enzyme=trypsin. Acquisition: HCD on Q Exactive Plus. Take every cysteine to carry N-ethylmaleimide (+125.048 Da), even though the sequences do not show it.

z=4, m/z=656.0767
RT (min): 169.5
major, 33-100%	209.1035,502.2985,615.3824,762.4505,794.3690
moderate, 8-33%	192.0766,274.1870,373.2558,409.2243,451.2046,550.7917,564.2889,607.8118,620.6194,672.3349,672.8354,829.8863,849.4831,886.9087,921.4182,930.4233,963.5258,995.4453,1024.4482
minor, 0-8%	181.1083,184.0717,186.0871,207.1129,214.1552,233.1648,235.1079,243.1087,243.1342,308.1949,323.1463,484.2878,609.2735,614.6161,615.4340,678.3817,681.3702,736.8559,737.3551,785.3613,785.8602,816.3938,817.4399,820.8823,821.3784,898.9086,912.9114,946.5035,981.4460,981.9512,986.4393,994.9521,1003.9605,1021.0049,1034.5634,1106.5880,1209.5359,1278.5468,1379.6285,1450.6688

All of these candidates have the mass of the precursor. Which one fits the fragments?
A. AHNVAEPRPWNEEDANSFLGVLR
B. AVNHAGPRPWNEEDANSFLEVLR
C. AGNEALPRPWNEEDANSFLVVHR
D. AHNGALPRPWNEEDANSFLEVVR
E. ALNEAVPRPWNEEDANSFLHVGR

Answer: D (AHNGALPRPWNEEDANSFLEVVR). The number of matched b and y ions is 3 for A, 1 for B, 2 for C, 26 for D and 1 for E.

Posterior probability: 0.99
Peak labels: 181.1083: a2; 186.0871: int AN; 207.1129: int SF-CO; 209.1035: b2; 235.1079: int SF; 243.1087: int NGA; 243.1342: int LE; 274.1870: y2; 308.1949: y5(2+); 323.1463: b3; 373.2558: y3; 409.2243: b8(2+); 451.2046: b5; 484.2878: y4-H2O; 502.2985: y4; 550.7917: b10(2+); 564.2889: b6; 607.8118: b11(2+); 615.3824: y5; 620.6194: b17(3+); 672.3349: b12(2+); 672.8354: b12(2+)+i; 736.8559: b13(2+); 737.3551: b13(2+)+i; 762.4505: y6; 785.3613: b14-H2O(2+); 785.8602: b14-NH3(2+); 794.3690: b14(2+); 816.3938: b22(3+); 817.4399: b8; 820.8823: b15-H2O(2+); 821.3784: b15-NH3(2+); 829.8863: b15(2+); 849.4831: y7; 886.9087: b16(2+); 921.4182: b17-H2O(2+); 930.4233: b17(2+); 946.5035: y8-NH3; 963.5258: y8; 994.9521: b18-H2O(2+); 995.4453: b18-NH3(2+); 1003.9605: b18(2+); 1034.5634: y9